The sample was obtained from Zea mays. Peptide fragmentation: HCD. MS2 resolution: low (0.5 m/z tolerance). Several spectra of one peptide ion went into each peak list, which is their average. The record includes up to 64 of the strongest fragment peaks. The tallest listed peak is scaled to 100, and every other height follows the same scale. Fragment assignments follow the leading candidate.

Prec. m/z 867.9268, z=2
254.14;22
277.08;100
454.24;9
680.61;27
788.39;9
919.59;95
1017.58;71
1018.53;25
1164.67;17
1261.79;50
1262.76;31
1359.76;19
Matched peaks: 277.08 b2; 680.61 y7-H3PO4 or y14++; 919.59 y10-H3PO4; 1017.58 y10; 1018.53 y10 isotope; 1164.67 y13-H3PO4; 1261.79 y14-H3PO4; 1359.76 y14
Candidate: EFVPSSAPAAAAS[Phospho]PPKK, probability 0.90
Molecular formula: C75H120N19O26P
Calculated monoisotopic mass: 1733.8390 Da
Matched intensity: 85%